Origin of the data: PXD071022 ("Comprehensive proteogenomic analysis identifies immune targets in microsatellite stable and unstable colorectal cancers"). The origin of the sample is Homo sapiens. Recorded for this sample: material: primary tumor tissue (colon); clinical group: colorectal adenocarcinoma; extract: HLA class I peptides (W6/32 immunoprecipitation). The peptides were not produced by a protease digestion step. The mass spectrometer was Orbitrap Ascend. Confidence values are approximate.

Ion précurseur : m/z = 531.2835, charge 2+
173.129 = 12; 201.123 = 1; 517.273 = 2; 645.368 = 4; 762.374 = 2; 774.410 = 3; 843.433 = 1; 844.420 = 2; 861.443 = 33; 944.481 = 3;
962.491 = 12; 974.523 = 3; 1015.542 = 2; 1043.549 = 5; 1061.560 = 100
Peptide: SLSEKRENV
Assignment confidence: 98%
Formula: C43H76N14O17; Explained intensity: 89%; Bond coverage: 6 of 8; Taxon: Homo sapiens; Stretches of unproven order: R6-N8
Ions assigned: 173.129 = a2; 201.123 = b2; 517.273 = y4; 645.368 = y5; 774.410 = y6; 843.433 = y7-H2O; 844.420 = y7-NH3; 861.443 = y7; 944.481 = b8; 974.523 = y8; 1061.560 = precursor